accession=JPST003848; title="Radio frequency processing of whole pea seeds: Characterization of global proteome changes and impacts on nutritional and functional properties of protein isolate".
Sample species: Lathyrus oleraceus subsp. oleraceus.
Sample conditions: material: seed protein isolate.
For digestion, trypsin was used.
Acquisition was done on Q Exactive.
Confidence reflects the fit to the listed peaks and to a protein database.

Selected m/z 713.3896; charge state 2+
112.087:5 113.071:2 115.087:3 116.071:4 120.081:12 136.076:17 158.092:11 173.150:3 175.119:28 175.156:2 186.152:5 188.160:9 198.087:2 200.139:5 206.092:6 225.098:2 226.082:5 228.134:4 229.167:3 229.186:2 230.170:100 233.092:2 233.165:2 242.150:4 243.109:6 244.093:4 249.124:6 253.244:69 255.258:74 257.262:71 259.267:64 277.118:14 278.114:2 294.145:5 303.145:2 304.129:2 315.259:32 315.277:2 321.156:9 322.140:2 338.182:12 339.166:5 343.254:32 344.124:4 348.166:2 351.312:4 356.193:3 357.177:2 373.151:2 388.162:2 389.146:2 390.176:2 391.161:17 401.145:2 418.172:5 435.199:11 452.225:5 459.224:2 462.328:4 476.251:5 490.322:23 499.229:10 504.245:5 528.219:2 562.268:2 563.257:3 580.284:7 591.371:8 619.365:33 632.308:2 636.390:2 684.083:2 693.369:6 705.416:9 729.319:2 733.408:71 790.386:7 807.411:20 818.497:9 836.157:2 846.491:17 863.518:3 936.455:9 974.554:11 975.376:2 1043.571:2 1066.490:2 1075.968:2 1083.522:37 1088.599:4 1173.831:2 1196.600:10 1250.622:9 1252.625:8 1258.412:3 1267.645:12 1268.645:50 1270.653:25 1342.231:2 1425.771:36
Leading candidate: [TMT6plex]-IFENLQNYR
Certainty: 0.50
Competing matches: [TMT6plex]-LFENLQNYR, 0.50
The sequence fits with Ile and with Leu.
Assignments, taking the likeliest candidate: 175.119: y1, 338.182: y2, 452.225: y3, 580.284: y4, 693.369: y5, 807.411: y6, 936.455: y7, 1083.522: y8, 343.254: b1, 490.322: b2, 619.365: b3, 733.408: b4, 846.491: b5, 974.554: b6, 1088.599: b7, 158.092: y1-17, 321.156: y2-17, 435.199: y3-17, 563.257: y4-17, 790.386: y6-17, 1066.490: y8-17, 315.259: a1, 462.328: a2, 591.371: a3, 705.416: a4, 818.497: a5, 1425.771: p, 339.166: internal ENL-18, 356.193: internal NLQ, 357.177: internal ENL, 373.151: internal FEN-18, 391.161: internal FEN, 504.245: internal FENL, 112.087: immonium R-17, 120.081: immonium F, 136.076: immonium Y, 230.170: whole tag